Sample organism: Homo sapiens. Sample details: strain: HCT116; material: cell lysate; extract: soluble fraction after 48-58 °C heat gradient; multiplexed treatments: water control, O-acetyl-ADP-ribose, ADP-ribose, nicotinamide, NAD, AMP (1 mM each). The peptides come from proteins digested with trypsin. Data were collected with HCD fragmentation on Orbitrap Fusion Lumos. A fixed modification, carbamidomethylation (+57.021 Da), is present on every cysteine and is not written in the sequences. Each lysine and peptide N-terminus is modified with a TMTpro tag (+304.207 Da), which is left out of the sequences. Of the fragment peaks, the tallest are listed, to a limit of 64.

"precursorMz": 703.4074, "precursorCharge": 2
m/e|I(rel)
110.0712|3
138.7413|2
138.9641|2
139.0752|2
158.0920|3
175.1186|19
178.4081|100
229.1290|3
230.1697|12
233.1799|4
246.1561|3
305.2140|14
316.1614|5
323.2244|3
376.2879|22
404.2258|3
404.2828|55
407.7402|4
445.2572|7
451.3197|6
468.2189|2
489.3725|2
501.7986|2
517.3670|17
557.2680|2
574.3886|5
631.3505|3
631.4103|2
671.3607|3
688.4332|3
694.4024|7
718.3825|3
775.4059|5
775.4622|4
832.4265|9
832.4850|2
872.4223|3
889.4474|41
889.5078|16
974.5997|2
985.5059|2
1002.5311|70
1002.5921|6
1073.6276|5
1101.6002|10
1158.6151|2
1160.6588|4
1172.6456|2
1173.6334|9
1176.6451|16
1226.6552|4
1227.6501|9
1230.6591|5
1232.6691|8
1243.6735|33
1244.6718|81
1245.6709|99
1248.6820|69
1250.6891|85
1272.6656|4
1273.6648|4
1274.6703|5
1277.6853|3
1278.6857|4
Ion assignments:
mz,ion
175.1186,y1+
246.1561,y2+
404.2258,y4+
631.3505,y7+
718.3825,y8+
775.4059,y9+
832.4265,y10+
889.4474,y11+
1002.5311,y12+
404.2828,b1+
517.3670,b2+
574.3886,b3+
631.4103,b4+
688.4332,b5+
775.4622,b6+
832.4850,b7+
889.5078,b8+
1002.5921,b9+
1073.6276,b10+
1160.6588,b11+
158.0920,y1-NH3+
229.1290,y2-NH3+
316.1614,y3-NH3+
872.4223,y11-NH3+
985.5059,y12-NH3+
376.2879,a1+
489.3725,a2+
974.5997,a9+
694.4024,p-H2O++
305.2140,intact tag
Putative peptide: VIGGGSGGLASAR
Confidence in the match: 0.99
Calculated monoisotopic mass: 1404.8010 Da
Precursor mass error: -0.5 ppm
Bonds covered: 12 of 12
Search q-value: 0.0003
Taxon: Homo sapiens